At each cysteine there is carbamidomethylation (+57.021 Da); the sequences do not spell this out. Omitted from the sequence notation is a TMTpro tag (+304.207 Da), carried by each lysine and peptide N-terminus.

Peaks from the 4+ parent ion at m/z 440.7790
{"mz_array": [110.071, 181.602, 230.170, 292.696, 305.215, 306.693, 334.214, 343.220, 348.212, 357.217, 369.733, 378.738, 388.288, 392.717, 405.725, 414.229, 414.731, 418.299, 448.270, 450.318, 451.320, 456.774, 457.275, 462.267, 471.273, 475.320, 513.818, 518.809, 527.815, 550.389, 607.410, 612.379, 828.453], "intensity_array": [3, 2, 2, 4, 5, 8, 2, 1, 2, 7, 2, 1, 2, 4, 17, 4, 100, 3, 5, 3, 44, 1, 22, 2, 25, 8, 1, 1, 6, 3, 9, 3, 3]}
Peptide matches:
1. LGHTDILVGVK [0.99]
Molecular formula: C68[13C]14H140N16[15N]4O21 | Calculated mass: 1759.0853 Da | Matched intensity: 83% | From protein: Exosome complex exonuclease RRP42 (Exosc7, Q9D0M0) | Precursor neutral mass: 1759.087 Da | Stretches of unproven order: none
Peak assignments: 110.071 imm(H), 305.215 cleaved tag, 306.693 b3(2+), 348.212 b4-H2O(2+), 357.217 b4(2+), 405.725 b5-H2O(2+), 414.731 b5(2+), 418.299 b1, 448.270 y10(3+), 451.320 y1, 462.267 b6-H2O(2+), 471.273 b6(2+), 475.320 b2, 518.809 b7-H2O(2+), 527.815 b7(2+), 550.389 y2, 607.410 y3, 612.379 b3, 828.453 b5

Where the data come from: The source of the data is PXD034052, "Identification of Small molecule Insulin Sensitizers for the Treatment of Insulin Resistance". The analysed material came from Mus musculus. Sample conditions: multiplex: pooled TMTpro-16plex channels of mixed experimental conditions. Cleavage enzyme: trypsin. How were the spectra acquired? On Orbitrap Eclipse, using HCD.